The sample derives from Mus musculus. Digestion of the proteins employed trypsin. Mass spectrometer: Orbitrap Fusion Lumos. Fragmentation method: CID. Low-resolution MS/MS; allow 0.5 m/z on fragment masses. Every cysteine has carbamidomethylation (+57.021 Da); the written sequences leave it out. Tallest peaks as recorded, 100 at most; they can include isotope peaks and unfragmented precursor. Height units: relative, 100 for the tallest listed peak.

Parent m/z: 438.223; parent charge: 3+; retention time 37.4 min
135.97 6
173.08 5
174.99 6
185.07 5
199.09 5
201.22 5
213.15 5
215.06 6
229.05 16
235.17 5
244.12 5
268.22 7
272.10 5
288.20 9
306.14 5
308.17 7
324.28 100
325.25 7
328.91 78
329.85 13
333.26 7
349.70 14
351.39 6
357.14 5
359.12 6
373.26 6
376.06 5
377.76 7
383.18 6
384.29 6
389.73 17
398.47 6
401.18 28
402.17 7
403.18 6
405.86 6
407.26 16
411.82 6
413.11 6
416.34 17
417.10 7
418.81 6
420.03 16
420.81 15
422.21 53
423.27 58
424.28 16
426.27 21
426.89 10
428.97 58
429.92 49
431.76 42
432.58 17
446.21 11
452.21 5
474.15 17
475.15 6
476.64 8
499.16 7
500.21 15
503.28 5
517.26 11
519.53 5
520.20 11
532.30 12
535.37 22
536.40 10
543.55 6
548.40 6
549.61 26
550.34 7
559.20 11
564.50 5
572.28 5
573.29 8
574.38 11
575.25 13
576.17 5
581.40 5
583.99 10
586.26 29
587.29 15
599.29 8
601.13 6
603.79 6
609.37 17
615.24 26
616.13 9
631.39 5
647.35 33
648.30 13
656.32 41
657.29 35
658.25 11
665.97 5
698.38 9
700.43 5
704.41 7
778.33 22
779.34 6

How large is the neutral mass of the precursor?
1311.647 Da. Working: subtract the proton mass 1.00728 from the m/z, then multiply by 3.

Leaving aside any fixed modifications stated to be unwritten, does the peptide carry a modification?
No.

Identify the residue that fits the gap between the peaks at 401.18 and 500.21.
The match is valine (V): gap 99.03, residue mass 99.07.

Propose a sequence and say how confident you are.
{"REDVDYIFQK": "99%"}

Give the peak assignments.
y3+ (422.21), b3+ (401.18), b5+ (615.24), y4+ (535.37), b6+ (778.33), b6++ (389.73), y6++ (407.26), b4+ (500.21), y5++ (349.70), y4-H2O+ (517.26), b8++ (520.20), b7++ (446.21), b9++ (583.99), y4+ isotope (536.40), b5+ isotope (616.13), y5+ (698.38), b3+ isotope (402.17), b5++ (308.17), immonium Y (135.97), b3-H2O+ (383.18), b6+ isotope (779.34)

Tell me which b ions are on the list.
b3, b4, b5, b6, b7, b8 and b9.

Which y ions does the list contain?
y3, y4, y5 and y6.

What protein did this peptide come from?
Macrophage metalloelastase (Mmp12, P34960), residues 131 to 140.